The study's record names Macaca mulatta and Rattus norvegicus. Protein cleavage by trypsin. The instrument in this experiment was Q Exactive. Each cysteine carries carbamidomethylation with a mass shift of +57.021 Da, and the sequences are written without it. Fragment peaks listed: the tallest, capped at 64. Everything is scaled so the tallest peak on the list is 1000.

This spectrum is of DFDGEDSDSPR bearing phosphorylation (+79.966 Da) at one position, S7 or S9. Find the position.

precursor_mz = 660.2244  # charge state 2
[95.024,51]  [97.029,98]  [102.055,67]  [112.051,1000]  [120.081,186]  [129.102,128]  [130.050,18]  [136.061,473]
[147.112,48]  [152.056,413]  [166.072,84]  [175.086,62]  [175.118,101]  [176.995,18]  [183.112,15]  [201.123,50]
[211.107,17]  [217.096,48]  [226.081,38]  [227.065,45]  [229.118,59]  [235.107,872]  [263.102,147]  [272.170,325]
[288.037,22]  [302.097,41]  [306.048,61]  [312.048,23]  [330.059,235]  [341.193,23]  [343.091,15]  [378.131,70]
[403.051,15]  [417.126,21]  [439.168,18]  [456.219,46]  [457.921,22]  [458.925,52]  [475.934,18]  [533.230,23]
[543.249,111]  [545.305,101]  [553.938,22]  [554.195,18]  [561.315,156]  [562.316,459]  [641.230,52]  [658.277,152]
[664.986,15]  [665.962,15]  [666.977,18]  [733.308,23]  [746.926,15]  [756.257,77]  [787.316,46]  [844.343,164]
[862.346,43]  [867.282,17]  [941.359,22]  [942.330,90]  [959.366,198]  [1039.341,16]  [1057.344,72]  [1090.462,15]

Ion evidence (y3 at 439.168 and y4 at 554.195) fits S9, not S7. The modification is on S9: DFDGEDSDS(ph)PR.

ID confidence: high
Peak assignments: {"y1": 175.118, "y2": 272.170, "y3": 439.168, "y4": 554.195, "y5": 641.230, "y6": 756.257, "y8": 942.330, "y9": 1057.344, "b2": 263.102, "b3": 378.131, "y3-H3PO4": 341.193, "y4-H3PO4": 456.219, "y5-H3PO4": 543.249, "y6-H3PO4": 658.277, "y7-H3PO4": 787.316, "y7-H2O": 867.282, "y8-H3PO4": 844.343, "y9-H3PO4": 959.366, "y9-H2O": 1039.341, "a2": 235.107, "int. DGE": 302.097, "int. DGED": 417.126, "immonium E": 102.055, "immonium F": 120.081}